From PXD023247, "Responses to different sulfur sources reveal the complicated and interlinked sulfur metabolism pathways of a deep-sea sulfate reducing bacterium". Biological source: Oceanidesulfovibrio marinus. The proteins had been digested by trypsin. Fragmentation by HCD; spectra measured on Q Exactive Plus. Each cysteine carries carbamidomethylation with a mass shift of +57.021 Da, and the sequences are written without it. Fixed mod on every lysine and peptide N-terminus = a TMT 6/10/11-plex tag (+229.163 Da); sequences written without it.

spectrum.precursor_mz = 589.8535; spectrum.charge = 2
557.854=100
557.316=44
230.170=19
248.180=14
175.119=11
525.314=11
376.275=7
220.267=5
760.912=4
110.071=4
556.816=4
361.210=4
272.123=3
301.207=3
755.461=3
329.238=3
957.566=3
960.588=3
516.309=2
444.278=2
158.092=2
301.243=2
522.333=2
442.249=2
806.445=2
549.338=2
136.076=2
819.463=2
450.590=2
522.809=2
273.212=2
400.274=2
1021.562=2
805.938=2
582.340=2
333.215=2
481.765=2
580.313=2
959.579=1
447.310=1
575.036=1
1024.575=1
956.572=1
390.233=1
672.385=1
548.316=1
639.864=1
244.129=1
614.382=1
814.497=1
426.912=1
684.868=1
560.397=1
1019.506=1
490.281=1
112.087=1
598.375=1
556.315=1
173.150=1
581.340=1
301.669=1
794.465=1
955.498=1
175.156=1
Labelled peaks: 230.17 intact tag, 273.21 a1, 301.21 b1, 376.28 y1, 444.28 a3, 447.31 y2, 557.85 prec-CH4SO²⁺, 560.40 y3, 581.34 prec-NH3²⁺, 814.50 y6-CH4SO
Leading candidate: AGNM[Oxidation]LAK
Confidence: 0.90
Theoretical neutral mass: 1177.6895 Da | Error: +2.5 ppm | Share of listed intensity explained: 44% | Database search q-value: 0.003 | Order taken from the database: G2-M4